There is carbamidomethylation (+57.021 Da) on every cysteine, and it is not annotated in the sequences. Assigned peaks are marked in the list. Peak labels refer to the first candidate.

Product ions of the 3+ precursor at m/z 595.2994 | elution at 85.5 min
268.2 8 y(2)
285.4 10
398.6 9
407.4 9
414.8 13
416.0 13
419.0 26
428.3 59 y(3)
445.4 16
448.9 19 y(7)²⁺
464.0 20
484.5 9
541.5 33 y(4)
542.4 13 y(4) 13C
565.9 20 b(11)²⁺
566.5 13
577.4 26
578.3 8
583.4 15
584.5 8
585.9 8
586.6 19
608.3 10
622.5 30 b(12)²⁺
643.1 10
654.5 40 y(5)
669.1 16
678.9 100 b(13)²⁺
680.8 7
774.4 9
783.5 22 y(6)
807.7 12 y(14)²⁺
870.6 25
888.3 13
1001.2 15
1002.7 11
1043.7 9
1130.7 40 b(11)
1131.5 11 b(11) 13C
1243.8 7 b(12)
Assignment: GLGTDEDSLIEIICSR[Label:13C(6)] (prob. 90%)
Molecular formula: C67[13C]6H124N20O29S
Error: -0.1 ppm
Bond coverage: 7 of 15
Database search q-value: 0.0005
Species: Mus musculus
Observed mass: 1782.876 Da
Residues whose order the peaks leave open: G1-L2, G3-L9, S15-R16

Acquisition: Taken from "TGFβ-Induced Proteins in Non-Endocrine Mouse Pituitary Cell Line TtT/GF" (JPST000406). This sample is of Mus musculus origin. Sample details: strain: TtT/GF; material: cultured cells; silac mix: vehicle (light) and TGFβ (heavy); fraction: fraction 1. Digestion was done with trypsin. Measured on LTQ Orbitrap. Fragment m/z values are accurate only to about 0.5.